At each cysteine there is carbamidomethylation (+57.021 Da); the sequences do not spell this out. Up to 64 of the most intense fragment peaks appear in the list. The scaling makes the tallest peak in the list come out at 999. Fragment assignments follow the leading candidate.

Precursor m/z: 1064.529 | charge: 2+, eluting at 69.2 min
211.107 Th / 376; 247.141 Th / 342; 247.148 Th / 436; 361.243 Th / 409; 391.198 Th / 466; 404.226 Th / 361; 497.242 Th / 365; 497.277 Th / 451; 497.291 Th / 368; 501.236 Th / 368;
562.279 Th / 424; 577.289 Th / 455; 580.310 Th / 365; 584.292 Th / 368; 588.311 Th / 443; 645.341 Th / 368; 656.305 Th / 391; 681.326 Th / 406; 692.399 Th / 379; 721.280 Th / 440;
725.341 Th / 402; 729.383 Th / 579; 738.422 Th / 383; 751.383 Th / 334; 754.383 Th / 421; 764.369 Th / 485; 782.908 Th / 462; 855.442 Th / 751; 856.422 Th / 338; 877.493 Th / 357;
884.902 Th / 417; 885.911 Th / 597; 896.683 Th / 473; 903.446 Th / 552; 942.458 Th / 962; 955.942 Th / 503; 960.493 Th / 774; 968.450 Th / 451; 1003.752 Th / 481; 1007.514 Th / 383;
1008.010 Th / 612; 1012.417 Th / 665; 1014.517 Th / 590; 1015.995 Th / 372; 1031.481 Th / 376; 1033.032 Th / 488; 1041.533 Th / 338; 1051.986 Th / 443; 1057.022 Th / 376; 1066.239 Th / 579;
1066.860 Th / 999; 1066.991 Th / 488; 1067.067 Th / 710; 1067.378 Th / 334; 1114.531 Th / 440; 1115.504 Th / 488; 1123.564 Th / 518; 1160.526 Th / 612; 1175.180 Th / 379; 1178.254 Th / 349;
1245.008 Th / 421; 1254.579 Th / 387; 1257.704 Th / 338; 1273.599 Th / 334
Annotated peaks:
855.442	y7
1160.526	b9
968.450	b16-18^2+
754.383	y6
884.902	y14^2+
1031.481	b8
497.291	b4
247.141	b2
1273.599	b10
Top candidate: VFLHFEEEEITFAPTYR (0.90)
Calculated monoisotopic mass: 2127.0313 Da | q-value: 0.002 | Protein match: Phosphatidylinositol 3,4,5-trisphosphate 5-phosphatase 1 (INPP5D, Q92835) | Residues: 629-645 | Organism: Homo sapiens | Observed mass: 2127.043 Da | Residues whose order the peaks leave open: V1-F2, F5-E8, F12-R17

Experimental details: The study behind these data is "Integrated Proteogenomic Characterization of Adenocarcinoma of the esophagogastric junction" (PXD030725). The sample was prepared from Homo sapiens. Tissue ground under liquid nitrogen, lysed, TCA precipitated, trypsin digested; phosphopeptides enriched by IMAC; nanoElute reversed-phase gradient, timsTOF Pro in PASEF mode. Conditions of this sample: material: esophagogastric junction tissue. The proteins were cleaved with trypsin.